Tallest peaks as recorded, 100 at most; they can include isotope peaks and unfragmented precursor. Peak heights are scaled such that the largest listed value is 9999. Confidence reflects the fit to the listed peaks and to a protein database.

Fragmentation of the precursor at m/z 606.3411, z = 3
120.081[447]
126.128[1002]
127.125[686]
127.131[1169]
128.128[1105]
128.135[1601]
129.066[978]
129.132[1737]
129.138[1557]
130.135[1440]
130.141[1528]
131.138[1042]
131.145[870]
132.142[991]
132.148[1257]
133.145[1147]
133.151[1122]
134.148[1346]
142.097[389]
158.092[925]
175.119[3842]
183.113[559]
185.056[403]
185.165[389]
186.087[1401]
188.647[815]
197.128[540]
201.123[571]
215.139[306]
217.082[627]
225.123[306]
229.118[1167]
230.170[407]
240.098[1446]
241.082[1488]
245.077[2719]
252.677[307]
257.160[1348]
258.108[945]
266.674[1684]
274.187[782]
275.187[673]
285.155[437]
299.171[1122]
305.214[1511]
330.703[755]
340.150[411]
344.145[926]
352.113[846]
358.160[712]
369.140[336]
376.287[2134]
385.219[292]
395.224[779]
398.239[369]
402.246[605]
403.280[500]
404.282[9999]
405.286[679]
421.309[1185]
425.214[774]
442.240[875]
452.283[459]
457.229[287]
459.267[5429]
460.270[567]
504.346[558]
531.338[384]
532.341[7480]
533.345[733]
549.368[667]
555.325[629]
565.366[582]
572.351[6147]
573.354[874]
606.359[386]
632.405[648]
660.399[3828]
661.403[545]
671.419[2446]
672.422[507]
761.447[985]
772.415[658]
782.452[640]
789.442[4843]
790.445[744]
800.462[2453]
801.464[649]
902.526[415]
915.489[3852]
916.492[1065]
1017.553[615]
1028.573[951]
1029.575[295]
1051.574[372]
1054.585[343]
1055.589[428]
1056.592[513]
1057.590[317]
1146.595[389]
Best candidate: (tmtpro)-VQQEIDEVIGQVR
Confidence: 99%
Alternative assignments: n/a
Mods: a TMTpro tag on the N-terminus | Elemental formula: C72[13C]7H134N20[15N]2O26 | Monoisotopic mass: 1816.0015 Da | Cleavages seen: 12 of 12
Peaks accounted for: 175.119: y1; 274.187: y2; 402.246: y3; 459.267: y4; 572.351: y5; 671.419: y6; 800.462: y7; 915.489: y8; 1028.573: y9; 404.282: b1; 532.341: b2; 660.399: b3; 789.442: b4; 902.526: b5; 1017.553: b6; 1146.595: b7; 158.092: y1-NH3; 257.160: y2-NH3; 385.219: y3-NH3; 442.240: y4-NH3; 555.325: y5-NH3; 782.452: y7-H2O; 772.415: b4-NH3; 376.287: a1; 504.346: a2; 632.405: a3; 761.447: a4; 186.087: int(GQ); 201.123: int(ID-CO); 217.082: int(DE-CO); 229.118: int(ID); 240.098: int(QE-H2O); 245.077: int(DE); 258.108: int(QE); 285.155: int(GQV); 299.171: int(IGQ); 340.150: int(EID-H2O); 344.145: int(DEV); 358.160: int(EID); 398.239: int(VIGQ); 457.229: int(IDEV); 305.214: intact tag; 126.128: reporter ion; 127.125: reporter ion; 127.131: reporter ion; 128.128: reporter ion; 128.135: reporter ion; 129.132: reporter ion; 129.138: reporter ion; 130.135: reporter ion; 130.141: reporter ion; 131.138: reporter ion; 131.145: reporter ion; 132.142: reporter ion; 132.148: reporter ion; 133.145: reporter ion; 133.151: reporter ion; 134.148: reporter ion; 405.286: b1 M+1; 460.270: y4 M+1; 533.345: b2 M+1; 573.354: y5 M+1; 661.403: b3 M+1; 672.422: y6 M+1; 790.445: b4 M+1; 801.464: y7 M+1; 916.492: y8 M+1; 1029.575: y9 M+1

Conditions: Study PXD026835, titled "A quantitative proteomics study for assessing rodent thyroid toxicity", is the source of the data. The sample under study is from Rattus norvegicus. Sample details: strain: Wistar (RjHan:WI), male; material: liver; fraction: 2. The peptides come from proteins digested with trypsin. The measurements used Q Exactive HF as the mass spectrometer and HCD for fragmentation.